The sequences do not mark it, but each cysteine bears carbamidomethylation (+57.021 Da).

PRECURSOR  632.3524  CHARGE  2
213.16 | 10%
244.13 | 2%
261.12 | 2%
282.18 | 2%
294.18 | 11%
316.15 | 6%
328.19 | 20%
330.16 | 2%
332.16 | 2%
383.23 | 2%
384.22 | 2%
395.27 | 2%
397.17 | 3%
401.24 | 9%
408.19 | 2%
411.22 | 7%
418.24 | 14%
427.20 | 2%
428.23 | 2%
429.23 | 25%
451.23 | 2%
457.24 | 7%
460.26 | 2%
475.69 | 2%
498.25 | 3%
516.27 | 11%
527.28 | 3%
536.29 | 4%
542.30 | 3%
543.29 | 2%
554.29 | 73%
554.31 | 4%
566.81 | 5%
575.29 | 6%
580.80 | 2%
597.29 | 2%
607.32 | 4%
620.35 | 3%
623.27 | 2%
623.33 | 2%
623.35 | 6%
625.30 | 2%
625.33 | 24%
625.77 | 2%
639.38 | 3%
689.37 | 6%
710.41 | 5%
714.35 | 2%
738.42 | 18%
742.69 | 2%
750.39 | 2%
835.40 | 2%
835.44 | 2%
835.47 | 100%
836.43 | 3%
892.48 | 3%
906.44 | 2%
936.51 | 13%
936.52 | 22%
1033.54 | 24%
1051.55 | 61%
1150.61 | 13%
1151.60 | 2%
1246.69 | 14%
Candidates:
1) ISDIAPLFM(+15.99)IK (prob. 55%)
2) ISDIPALFM(+15.99)IK (prob. 25%)
3) another sequence or form (prob. 20%)
Two adjacent residues could be the other way round.
Measured neutral mass: 1262.690 Da
Matched peaks (first sequence):
* 554.29 = y4
* 835.47 = y7
* 418.24 = y7 2+
* 1150.61 = y10
* 316.15 = b3
* 429.23 = b4
* 710.41 = b7
* 536.29 = y4-H2O
* 566.81 = y10-H2O 2+
* 411.22 = b4-H2O
* 401.24 = a4
* 623.35 = prec-H2O 2+
* 395.27 = internal IAPL
* 408.19 = internal LFM(+15.99)

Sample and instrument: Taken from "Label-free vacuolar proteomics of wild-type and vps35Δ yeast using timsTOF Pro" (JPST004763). The sample comes from Saccharomyces cerevisiae. Experimental condition: strain: BY4741; material: isolated vacuoles; genotype: vps35 deletion; time: stationary phase. enzyme=trypsin. Instrument used: timsTOF Pro.